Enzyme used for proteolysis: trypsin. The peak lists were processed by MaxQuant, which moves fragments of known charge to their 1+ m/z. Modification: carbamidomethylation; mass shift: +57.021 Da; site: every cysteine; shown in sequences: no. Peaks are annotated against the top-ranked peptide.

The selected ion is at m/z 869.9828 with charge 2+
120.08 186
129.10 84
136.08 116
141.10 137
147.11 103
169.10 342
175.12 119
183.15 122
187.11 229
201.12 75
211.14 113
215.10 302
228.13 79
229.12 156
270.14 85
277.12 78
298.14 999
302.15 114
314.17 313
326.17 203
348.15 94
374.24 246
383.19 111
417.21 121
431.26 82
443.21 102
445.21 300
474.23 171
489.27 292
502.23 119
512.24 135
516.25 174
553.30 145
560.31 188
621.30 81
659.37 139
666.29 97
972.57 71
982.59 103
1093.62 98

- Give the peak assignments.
  y1 +K = 147.11, y4 +GGI = 374.24, y5 +N[Deamidated] = 489.27, y6 +A = 560.31, y7 +V = 659.37, y10 +IPI = 982.59, b2 +DV = 215.10, b3 +V = 314.17, b4 +E = 443.21, y1-H2O = 129.10, y11-NH3 = 1093.62, b5-H2O = 512.24, a2 = 187.11, internal GGI = 228.13, internal PIVAN[Deamidated]G = 553.30

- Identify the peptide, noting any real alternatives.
  DVVESVQIPIVAN[Deamidated]GGIK, probability 99%

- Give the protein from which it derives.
  tRNA-dihydrouridine(20a/20b) synthase [NAD(P)+] (LOC118282216, A0A9R0DLG5, Spodoptera frugiperda), residues 197 to 213.

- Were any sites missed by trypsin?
  It has none.